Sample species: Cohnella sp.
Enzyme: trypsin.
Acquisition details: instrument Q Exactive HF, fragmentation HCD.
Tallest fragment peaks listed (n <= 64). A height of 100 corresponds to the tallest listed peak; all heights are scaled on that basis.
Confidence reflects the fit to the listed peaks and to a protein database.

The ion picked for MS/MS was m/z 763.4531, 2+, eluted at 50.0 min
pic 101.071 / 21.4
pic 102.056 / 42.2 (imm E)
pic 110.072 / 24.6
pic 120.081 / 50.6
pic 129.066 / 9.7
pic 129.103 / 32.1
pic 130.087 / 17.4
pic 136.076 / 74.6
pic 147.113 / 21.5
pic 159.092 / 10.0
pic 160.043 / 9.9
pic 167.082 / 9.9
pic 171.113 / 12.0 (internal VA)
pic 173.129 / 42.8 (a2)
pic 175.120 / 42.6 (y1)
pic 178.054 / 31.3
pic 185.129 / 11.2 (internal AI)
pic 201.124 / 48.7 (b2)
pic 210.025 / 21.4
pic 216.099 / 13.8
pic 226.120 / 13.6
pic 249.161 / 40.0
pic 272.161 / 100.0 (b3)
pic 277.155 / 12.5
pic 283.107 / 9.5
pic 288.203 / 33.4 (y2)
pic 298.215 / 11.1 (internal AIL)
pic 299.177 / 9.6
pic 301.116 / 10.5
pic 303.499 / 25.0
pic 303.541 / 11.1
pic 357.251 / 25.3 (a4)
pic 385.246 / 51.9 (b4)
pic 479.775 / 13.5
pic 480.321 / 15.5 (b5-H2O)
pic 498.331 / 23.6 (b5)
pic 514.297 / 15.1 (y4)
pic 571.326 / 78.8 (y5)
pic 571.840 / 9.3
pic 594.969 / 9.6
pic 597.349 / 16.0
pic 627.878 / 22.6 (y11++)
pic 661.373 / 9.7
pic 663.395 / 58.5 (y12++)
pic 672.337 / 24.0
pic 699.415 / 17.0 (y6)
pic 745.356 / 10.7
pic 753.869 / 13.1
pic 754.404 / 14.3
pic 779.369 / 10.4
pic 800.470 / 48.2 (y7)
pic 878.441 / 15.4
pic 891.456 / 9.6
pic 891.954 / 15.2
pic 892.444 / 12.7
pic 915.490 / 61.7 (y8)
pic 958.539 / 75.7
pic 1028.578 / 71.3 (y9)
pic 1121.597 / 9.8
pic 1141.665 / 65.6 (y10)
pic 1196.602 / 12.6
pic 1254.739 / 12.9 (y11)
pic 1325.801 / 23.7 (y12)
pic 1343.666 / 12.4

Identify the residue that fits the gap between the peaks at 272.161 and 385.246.
The difference is 113.085, which corresponds to leucine or isoleucine (L/I), residue mass 113.084.

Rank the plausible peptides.
TVAILLDTKGPEIR
ID confidence: 0.99

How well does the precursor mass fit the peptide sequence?
The error is +2.7 ppm relative to the theoretical m/z of 763.4510.

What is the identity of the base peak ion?
The peak at m/z 272.161 is b3: the first 3 residues (TVA), charge 1+.

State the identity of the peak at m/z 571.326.
m/z 571.326 = y5; the last 5 residues (GPEIR), charge 1+.

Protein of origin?
Pyruvate kinase (DFP98_10611, A0A3D9KC81, Cohnella phaseoli), residues 60 to 73; it is shared, with other genes numbering 1.